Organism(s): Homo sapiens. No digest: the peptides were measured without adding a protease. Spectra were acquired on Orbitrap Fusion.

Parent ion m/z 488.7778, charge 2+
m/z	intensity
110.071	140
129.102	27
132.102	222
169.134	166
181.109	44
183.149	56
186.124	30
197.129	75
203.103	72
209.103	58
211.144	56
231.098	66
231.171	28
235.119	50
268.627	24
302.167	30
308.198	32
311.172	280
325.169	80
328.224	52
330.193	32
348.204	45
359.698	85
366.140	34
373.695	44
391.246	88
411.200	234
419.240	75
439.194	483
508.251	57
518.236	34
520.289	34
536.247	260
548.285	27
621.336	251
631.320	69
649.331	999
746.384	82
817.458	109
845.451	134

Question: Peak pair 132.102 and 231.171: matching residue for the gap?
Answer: That is a gap of 99.069, so it matches valine (V) (residue mass 99.068).

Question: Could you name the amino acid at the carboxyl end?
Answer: Leucine or isoleucine [L/I].

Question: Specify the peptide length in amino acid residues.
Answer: Peptide length = 9 residues.

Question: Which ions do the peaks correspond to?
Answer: {"132.102": "y1", "231.171": "y2", "328.224": "y3", "231.098": "b2", "439.194": "b4", "536.247": "b5", "268.627": "b5²⁺", "649.331": "b6", "325.169": "b6²⁺", "746.384": "b7", "373.695": "b7²⁺", "845.451": "b8", "518.236": "b5-H2O", "631.320": "b6-H2O", "203.103": "a2", "411.200": "a4", "508.251": "a5", "621.336": "a6", "817.458": "a8", "169.134": "int PV-CO", "181.109": "int AH-CO", "183.149": "int PL-CO", "197.129": "int PV", "209.103": "int AH", "211.144": "int PL", "235.119": "int HP", "308.198": "int PLP", "348.204": "int HPL", "419.240": "int AHPL", "110.071": "Imm-H"}

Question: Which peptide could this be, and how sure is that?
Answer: TEAHPLPVL - near certain, 99%

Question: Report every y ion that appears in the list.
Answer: y1, y2 and y3.